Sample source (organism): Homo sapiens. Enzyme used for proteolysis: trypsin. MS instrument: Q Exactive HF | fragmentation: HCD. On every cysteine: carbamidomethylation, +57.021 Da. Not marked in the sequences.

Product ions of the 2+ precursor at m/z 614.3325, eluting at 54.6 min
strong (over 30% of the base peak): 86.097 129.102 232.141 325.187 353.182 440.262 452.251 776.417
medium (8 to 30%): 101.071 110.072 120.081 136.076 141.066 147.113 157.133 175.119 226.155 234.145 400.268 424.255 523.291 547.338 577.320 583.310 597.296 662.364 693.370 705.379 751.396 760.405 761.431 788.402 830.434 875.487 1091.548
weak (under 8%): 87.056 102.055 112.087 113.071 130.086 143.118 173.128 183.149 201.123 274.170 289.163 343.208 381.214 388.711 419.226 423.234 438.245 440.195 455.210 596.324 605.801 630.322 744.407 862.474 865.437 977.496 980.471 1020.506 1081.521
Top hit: (-18.01)-EAGLVAQHPPAR - 0.75
Observed mass: 1226.650 Da
Ion assignments: y1 +R 175.119, y3 +PA 343.208, y4 +P 440.262, y5 +H 577.320, y6 +Q 705.379, y7 +A 776.417, y7(2+) 388.711, y8 +V 875.487, y8(2+) 438.245, b4 353.182, b5 +V 452.251, b6 +A 523.291, b8 +QH 788.402, y4-NH3 423.234, a4 325.187, a5 424.255, a8 760.405, L/I immonium 86.097, Q immonium 101.071, E immonium 102.055, H immonium 110.072, R-NH3 immonium 112.087